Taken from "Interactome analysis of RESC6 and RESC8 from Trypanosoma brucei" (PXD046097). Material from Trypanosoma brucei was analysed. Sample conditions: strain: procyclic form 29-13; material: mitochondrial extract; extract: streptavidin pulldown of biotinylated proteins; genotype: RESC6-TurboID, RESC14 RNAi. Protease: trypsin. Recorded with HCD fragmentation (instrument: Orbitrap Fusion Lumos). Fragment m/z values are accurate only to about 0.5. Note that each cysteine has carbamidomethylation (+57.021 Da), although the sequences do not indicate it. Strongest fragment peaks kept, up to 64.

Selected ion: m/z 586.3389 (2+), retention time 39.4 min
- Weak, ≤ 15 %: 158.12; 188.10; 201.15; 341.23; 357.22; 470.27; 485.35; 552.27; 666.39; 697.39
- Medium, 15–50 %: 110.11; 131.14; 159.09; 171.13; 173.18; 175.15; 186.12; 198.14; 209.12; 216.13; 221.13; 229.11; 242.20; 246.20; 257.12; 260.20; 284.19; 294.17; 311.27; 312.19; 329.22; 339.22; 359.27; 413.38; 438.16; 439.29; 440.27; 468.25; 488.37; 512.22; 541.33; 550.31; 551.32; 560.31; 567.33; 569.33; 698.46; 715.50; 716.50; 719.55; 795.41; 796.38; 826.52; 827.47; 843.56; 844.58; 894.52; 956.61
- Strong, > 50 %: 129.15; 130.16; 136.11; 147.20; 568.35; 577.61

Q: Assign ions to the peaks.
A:
mz,ion
147.20,y1+
260.20,y2+
359.27,y3+
488.37,y4+
715.50,y6+
843.56,y7+
956.61,y8+
216.13,b2+
329.22,b3+
129.15,y1-H2O+
242.20,y2-H2O+
698.46,y6-NH3+
826.52,y7-NH3+
198.14,b2-H2O+
311.27,b3-H2O+
439.29,b4-H2O+
440.27,b4-NH3+
567.33,b5-H2O+
568.35,b5-NH3+
666.39,b6-H2O+
795.41,b7-H2O+
894.52,b8-H2O+
188.10,a2+
577.61,parent-H2O++
569.33,b5-NH3+ iso1
716.50,y6+ iso1
796.38,b7-H2O+ iso1
827.47,y7-NH3+ iso1
844.58,y7+ iso1

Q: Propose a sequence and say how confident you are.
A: QSIQQVEVLK
Confidence: almost certain, 99%

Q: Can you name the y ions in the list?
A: y1, y2, y3, y4, y6, y7 and y8.